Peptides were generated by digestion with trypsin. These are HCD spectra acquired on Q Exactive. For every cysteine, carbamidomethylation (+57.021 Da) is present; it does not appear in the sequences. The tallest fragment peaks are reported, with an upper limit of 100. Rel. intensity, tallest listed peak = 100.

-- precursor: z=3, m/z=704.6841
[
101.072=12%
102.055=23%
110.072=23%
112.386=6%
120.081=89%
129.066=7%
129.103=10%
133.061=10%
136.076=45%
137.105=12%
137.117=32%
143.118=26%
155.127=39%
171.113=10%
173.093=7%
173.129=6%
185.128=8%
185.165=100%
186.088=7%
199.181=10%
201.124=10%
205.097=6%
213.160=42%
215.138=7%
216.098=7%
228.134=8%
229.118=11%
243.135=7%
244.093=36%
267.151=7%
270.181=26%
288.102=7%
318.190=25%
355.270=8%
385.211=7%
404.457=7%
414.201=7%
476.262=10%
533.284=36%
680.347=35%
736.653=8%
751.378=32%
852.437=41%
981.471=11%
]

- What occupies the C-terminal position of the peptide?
  Lysine [K].

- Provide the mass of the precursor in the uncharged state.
  Result 2111.030 Da; calc: (m/z − 1.00728) × 3.

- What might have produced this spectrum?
  IVGLDQVTGM[+15.9949]TETAFGSAYK[+8.0142]
Estimated confidence: 99%
Close rivals: -

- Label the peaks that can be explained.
  155.127 (y1) | 318.190 (y2) | 476.262 (y4) | 533.284 (y5) | 680.347 (y6) | 751.378 (y7) | 852.437 (y8) | 981.471 (y9) | 213.160 (b2) | 270.181 (b3) | 137.117 (y1-H2O) | 185.165 (a2) | 143.118 (int GL-CO) | 171.113 (int GL) | 173.093 (int TA) | 173.129 (int VT-CO) | 201.124 (int VT) | 205.097 (int FG) | 216.098 (int GSA) | 228.134 (int QV) | 229.118 (int LD) | 244.093 (int DQ) | 385.211 (int VGLD) | 414.201 (int GLDQ) | 101.072 (Q immonium) | 102.055 (E immonium) | 120.081 (F immonium) | 136.076 (Y immonium)

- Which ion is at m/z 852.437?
  What appears at m/z 852.437 is y8, namely the last 8 residues (TAFGSAYK), charge 1+.

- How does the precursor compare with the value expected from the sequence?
  The error is -1.5 ppm, given a calculated m/z of 704.6852.

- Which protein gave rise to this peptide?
  Myosin-10 (MYH10, P35580, Homo sapiens), residues 625 to 644.

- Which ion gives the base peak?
  The ion at m/z 185.165 is a2, corresponding to the first 2 residues (IV), charge 1+, minus CO.